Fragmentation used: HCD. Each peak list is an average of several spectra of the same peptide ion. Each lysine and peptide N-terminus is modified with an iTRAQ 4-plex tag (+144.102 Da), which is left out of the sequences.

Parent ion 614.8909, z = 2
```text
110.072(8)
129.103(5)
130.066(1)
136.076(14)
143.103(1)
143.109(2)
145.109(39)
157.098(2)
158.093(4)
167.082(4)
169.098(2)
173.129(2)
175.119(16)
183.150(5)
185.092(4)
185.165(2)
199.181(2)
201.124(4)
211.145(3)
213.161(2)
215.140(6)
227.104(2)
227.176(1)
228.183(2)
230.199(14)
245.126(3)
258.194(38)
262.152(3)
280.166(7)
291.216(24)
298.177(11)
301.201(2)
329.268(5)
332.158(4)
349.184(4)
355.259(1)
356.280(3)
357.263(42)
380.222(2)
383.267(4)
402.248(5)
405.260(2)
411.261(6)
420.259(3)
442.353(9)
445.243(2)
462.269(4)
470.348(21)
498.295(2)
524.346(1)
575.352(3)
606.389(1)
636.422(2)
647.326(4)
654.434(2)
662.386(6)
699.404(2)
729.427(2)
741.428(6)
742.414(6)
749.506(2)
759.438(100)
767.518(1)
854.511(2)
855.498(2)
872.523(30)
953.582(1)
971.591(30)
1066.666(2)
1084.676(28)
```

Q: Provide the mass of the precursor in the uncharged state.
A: Neutral mass = 2 × (m/z − 1.00728) = 1227.767 Da.

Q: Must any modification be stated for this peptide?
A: No, there is none to report.

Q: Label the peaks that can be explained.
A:
mz,ion
759.438,y7
357.263,b2
145.109,tag ion
258.194,b1
971.591,y9
872.523,y8
470.348,b3
175.119,y1
230.199,a1
298.177,internal LPS
442.353,a3
280.166,internal LPS-H2O
411.261,internal LPSL
662.386,y6
742.414,y7-NH3
741.428,y7-H2O
329.268,a2
183.150,internal LP-CO
158.093,y1-NH3
185.092,internal PS
332.158,y3-NH3
201.124,internal SL
349.184,y3
462.269,y4
167.082,internal PS-H2O
575.352,y5
245.126,y2-NH3
262.152,y2
211.145,internal LP
213.161,internal VL
445.243,y4-NH3
380.222,y7²⁺
855.498,y8-NH3
199.181,internal LI-CO
185.165,internal VL-CO
654.434,b5
636.422,b5-H2O
157.098,internal PS-CO
854.511,y8-H2O
498.295,internal PSLIS
749.506,b6-H2O
173.129,internal SL-CO
953.582,y9-H2O
227.176,internal LI
767.518,b6

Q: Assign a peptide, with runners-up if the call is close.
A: LVLPSLISSR
Assignment confidence: confident

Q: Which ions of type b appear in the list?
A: b1, b2, b3, b5 and b6.

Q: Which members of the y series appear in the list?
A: y1, y2, y3, y4, y5, y6, y7, y8 and y9.

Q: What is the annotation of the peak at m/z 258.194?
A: That's b1 at m/z 258.194, in other words the first residue (L), charge 1+.